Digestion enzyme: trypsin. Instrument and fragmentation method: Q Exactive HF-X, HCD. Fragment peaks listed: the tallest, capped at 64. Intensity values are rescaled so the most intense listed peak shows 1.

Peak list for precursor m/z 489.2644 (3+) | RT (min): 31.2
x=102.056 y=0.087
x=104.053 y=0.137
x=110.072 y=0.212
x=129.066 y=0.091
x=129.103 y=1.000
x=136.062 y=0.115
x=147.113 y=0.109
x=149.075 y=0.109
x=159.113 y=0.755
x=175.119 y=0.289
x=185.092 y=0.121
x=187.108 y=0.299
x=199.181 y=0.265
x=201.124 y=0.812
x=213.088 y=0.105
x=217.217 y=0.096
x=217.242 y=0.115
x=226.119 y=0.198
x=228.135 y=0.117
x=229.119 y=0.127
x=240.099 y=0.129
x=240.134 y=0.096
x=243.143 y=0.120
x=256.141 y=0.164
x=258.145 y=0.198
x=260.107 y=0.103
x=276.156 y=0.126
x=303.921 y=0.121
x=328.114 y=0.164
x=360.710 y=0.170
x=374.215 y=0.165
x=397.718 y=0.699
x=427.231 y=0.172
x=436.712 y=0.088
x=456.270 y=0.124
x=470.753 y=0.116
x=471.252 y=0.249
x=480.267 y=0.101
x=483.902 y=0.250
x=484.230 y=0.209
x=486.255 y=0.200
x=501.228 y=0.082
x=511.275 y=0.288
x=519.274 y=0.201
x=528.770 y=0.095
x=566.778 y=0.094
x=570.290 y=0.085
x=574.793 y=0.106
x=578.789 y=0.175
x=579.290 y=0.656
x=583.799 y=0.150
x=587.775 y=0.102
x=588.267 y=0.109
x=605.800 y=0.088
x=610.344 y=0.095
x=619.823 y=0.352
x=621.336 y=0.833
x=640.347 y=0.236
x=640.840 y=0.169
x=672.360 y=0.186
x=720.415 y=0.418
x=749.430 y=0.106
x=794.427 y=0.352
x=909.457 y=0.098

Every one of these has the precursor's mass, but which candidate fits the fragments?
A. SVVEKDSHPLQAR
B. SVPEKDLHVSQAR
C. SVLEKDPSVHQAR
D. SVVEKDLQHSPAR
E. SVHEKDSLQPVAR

It is C, SVLEKDPSVHQAR. Matching b and y ions: 4 for A, 4 for B, 13 for C, 3 for D and 3 for E.

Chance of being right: 99%
What each peak is:
m/z 102.056: immonium E
m/z 110.072: immonium H
m/z 159.113: a2
m/z 175.119: y1
m/z 187.108: b2
m/z 256.141: y4^2+
m/z 374.215: y3
m/z 397.718: y7^2+
m/z 427.231: y11^3+
m/z 486.255: internal LEKD
m/z 511.275: y4
m/z 519.274: y9^2+
m/z 574.793: y10-18^2+
m/z 583.799: y10^2+
m/z 610.344: y5
m/z 640.347: y11^2+
m/z 672.360: b6
m/z 794.427: y7
m/z 909.457: y8